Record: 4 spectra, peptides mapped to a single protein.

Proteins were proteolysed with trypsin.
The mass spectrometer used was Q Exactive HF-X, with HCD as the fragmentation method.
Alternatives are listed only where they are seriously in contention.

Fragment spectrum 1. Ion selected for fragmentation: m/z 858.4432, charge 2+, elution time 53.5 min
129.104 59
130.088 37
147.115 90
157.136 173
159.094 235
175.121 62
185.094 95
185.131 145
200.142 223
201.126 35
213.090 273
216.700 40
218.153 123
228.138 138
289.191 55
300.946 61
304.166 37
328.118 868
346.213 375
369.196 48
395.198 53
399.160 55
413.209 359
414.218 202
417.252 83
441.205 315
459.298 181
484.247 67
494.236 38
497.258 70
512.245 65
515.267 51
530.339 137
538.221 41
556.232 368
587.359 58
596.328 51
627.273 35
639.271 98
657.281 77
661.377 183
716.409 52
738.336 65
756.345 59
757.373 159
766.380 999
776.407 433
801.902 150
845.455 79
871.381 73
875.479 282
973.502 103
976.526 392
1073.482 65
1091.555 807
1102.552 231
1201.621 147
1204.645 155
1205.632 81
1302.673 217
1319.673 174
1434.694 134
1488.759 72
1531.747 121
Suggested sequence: IAPDDIDTVDMAIGAAK
Confidence: 99%
Ion assignments: 766.38: y15(2+); 328.12: internal PDD; 1091.56: y11; 776.41: y8; 976.53: y10; 346.21: y4; 556.23: internal PDDID; 441.21: internal PDDI; 875.48: y9; 213.09: internal PD; 200.14: y2-H2O; 661.38: y7; 459.30: y5; 1319.67: y13; 157.14: a2; 757.37: y15-H2O(2+); 1204.65: y12; 801.90: y16(2+); 185.13: b2; 530.34: y6; 1434.69: y14; 218.15: y2; 1531.75: y15; 185.09: internal PD-CO; 147.12: y1; 657.28: internal PDDIDT; 484.25: a5; 512.25: b5; 129.10: y1-H2O; 399.16: internal APDD; 289.19: y3; 494.24: b5-H2O; 130.09: y1-NH3; 201.13: y2-NH3
Another precursor seems to contribute: NLWTVEQEEAVIER/2 at m/z 858.45, with 175.12: y1; 228.14: b2; 304.17: y2; 414.22: b3; 417.25: y3; 515.27: b4; 587.36: y5; 973.50: y8; 1102.55: y9; 1201.62: y10; 1302.67: y11; 1488.76: y12

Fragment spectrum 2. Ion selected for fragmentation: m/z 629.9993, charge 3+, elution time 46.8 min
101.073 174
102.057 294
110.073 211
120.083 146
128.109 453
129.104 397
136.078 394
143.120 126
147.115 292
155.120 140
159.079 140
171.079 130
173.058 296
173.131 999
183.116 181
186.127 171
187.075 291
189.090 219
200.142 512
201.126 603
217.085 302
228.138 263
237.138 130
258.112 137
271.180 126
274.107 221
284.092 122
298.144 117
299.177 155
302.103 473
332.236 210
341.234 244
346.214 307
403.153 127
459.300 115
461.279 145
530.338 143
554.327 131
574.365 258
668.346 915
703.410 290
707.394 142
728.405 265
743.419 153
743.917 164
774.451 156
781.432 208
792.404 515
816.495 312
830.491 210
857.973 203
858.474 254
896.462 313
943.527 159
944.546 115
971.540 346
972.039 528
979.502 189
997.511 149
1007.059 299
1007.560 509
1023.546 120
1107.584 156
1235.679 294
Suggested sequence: RIAPDDIDTVDM(ox)AIGAAK
Confidence: 99%
Ion assignments: 668.35: b6; 201.13: y2-NH3; 792.40: y8; 200.14: y2-H2O; 129.10: y1-H2O; 896.46: b8; 346.21: y4; 147.12: y1; 728.41: y8-CH4SO; 341.23: b3; 781.43: b7; 979.50: b9-H2O; 997.51: b9; 530.34: y6; 271.18: y3-H2O; 459.30: y5
Another precursor seems to contribute: VTDGEAGGITQHIGAYQLELEGKK/4 at m/z 629.34, with 332.24: y3; 461.28: y4; 574.37: y5; 703.41: y6; 816.50: y7; 1235.68: y11

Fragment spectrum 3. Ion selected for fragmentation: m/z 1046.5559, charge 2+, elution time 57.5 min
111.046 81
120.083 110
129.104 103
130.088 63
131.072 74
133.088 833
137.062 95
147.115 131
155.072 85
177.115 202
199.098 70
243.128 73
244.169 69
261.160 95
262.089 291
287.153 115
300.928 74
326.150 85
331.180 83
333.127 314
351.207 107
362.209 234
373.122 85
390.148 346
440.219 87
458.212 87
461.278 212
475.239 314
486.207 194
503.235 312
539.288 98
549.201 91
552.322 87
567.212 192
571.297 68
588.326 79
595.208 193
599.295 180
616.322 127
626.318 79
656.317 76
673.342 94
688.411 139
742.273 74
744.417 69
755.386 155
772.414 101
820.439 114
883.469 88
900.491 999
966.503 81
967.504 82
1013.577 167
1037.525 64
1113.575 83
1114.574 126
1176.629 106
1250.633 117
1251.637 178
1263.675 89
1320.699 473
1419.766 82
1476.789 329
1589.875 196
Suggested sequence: M(ox)NAGILGVGSYIPDNIVTNK
Confidence: 98%
Ion assignments: 900.49: y8; 1320.70: y12; 390.15: b4; 1476.79: y14; 333.13: b3; 475.24: a5; 503.24: b5; 262.09: b2; 362.21: y3; 461.28: y4; 1589.88: y15; 486.21: b5-NH3; 599.30: b6-NH3; 1013.58: y9; 755.39: b8-NH3; 688.41: y6; 147.12: y1; 616.32: b6; 129.10: y1-H2O; 772.41: b8; 539.29: internal PDNIV; 261.16: y2; 673.34: b7; 1263.68: y11; 883.47: y8-NH3; 552.32: b6-CH4SO; 440.22: internal IPDN; 326.15: b4-CH4SO; 373.12: b4-NH3; 1419.77: y13; 588.33: a6; 656.32: b7-NH3; 744.42: a8; 130.09: y1-NH3

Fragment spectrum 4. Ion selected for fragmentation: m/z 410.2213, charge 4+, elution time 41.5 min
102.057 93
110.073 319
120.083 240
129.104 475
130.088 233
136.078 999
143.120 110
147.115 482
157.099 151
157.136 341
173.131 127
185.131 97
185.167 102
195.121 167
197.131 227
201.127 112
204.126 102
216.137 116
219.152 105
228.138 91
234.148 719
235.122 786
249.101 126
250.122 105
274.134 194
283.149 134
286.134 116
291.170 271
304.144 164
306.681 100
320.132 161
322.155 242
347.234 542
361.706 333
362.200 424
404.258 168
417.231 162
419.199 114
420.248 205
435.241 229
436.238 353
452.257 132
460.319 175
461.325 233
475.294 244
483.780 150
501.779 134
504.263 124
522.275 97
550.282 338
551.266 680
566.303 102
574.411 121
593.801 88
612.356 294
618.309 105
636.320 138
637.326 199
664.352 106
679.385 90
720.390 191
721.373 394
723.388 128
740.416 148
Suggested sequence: HPSISNYVQHAIGSK
Confidence: 99%
Ion assignments: 136.08: Imm-Y; 235.12: b2; 234.15: y2; 147.12: y1; 129.10: y1-H2O; 362.20: y7-NH3(2+); 436.24: internal VQHA; 157.14: internal AI-CO; 550.28: y10-NH3(2+); 361.71: y7-H2O(2+); 110.07: Imm-H; 612.36: y6; 291.17: y3; 475.29: y5; 322.16: b3; 130.09: y1-NH3; 435.24: b4; 420.25: y8(2+); 404.26: y4; 304.14: b3-H2O; 417.23: b4-H2O; 740.42: y7; 636.32: b6; 501.78: y9(2+); 723.39: y7-NH3; 173.13: internal SI-CO; 504.26: b5-H2O; 216.14: y2-H2O; 201.13: internal SI; 618.31: b6-H2O; 306.68: y6(2+); 522.28: b5; 185.13: internal AI; 228.14: internal VQ; 593.80: y11-NH3(2+)

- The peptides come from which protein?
  Beta-ketoacyl-[acyl-carrier-protein] synthase III (fabH, A0A1D2KCR8, Brochothrix thermosphacta).

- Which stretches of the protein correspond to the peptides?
  MNAGILGVGSYIPDNIVTNK (1-20), RIAPDDIDTVDMAIGAAK (43-60), IAPDDIDTVDMAIGAAK (44-60), HPSISNYVQHAIGSK (87-101).

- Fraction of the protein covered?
  17%, that is 53 of 312 residues.